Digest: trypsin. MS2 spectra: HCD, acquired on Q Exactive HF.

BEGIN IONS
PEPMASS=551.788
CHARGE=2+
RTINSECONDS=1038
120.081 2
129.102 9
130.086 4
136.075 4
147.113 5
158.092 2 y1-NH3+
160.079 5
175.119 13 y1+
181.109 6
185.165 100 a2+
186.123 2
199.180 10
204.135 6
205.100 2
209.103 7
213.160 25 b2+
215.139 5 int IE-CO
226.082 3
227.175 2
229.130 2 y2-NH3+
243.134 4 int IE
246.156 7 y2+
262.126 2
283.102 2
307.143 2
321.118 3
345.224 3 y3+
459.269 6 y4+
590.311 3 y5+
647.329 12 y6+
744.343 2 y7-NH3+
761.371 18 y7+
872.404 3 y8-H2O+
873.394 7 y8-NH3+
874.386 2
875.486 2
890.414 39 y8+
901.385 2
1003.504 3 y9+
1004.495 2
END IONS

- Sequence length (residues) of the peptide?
  Its length is 10 residues.

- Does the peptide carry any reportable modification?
  The answer is no.

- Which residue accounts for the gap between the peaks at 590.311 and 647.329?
  Taking the difference yields 57.018, in agreement with glycine (G), residue mass 57.021.

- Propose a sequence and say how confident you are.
  VIENGMNVAR (confidence 99%)

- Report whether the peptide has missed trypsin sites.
  Missed sites: 0.

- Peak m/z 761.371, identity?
  It is y7+ at m/z 761.371: the last 7 residues (NGMNVAR), charge 1+.

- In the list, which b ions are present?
  b2.

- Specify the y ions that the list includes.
  y1, y2, y3, y4, y5, y6, y7, y8 and y9.